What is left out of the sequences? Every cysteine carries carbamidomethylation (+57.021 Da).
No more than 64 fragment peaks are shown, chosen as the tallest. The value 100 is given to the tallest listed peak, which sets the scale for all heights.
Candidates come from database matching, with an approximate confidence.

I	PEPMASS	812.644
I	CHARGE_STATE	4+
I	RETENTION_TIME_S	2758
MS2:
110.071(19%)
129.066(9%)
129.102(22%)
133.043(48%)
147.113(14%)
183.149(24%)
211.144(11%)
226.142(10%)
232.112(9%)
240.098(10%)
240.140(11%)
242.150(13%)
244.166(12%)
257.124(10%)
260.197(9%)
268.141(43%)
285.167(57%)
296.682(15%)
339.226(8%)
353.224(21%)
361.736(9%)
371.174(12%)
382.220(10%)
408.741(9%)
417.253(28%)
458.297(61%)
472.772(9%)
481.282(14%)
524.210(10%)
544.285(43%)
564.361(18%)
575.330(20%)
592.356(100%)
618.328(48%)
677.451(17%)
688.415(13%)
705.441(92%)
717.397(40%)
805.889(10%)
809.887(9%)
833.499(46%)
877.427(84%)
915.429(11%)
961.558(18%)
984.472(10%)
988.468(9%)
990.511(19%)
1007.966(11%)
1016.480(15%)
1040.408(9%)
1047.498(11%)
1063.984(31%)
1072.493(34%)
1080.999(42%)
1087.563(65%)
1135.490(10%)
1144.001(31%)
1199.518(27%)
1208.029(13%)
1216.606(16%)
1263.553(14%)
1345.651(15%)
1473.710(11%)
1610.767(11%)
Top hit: QRPPLLQQCCNELHQEEPLCVCPTLK, 0.98
Mods: only the fixed ones; Backbone bonds with an ion: 20 of 25; Specificity: one end was not made by the enzyme; Order taken from the database: Q1-R2, C10-L13, P23-T24
What each peak is: y(1) = 147.113, y(2) = 260.197, y(4) = 458.297, y(5) = 618.328, y(6) = 717.397, y(7) = 877.427, y(8) = 990.511, y(9) = 1087.563, y(9) 2+ = 544.285, y(10) = 1216.606, y(11) = 1345.651, y(12) = 1473.710, y(13) = 1610.767, y(13) 2+ = 805.889, y(17) 2+ = 1063.984, y(18) 2+ = 1144.001, y(19) 2+ = 1208.029, y(24) 3+ = 988.468, b(2) = 285.167, b(3) = 382.220, b(4) 2+ = 240.140, b(5) = 592.356, b(5) 2+ = 296.682, b(6) = 705.441, b(6) 2+ = 353.224, b(7) = 833.499, b(7) 2+ = 417.253, b(8) = 961.558, b(8) 2+ = 481.282, b(16) 2+ = 1016.480, b(17) 2+ = 1080.999, y(1)-H2O = 129.102, y(18)-NH3 2+ = 1135.490, y(19)-NH3 2+ = 1199.518, y(20)-NH3 2+ = 1263.553, b(2)-NH3 = 268.141, b(5)-NH3 = 575.330, b(6)-NH3 = 688.415, b(7)-NH3 2+ = 408.741, b(8)-NH3 2+ = 472.772, b(16)-NH3 2+ = 1007.966, b(17)-NH3 2+ = 1072.493, a(5) = 564.361, PL-CO internal = 183.149, PL internal = 211.144, LQ internal = 242.150, QQ internal = 257.124, PLC internal = 371.174, HQEE internal = 524.210, imm. H = 110.071, imm. C(cam) = 133.043

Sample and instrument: Sample conditions: organism: Brassica napus; material: rapeseed protein isolate; extract: alkaline extraction, acid precipitation, soluble at pH 7.2, ultrafiltration 3 kDa. Protease: trypsin. MS2 spectra: HCD, acquired on Orbitrap Exploris 480.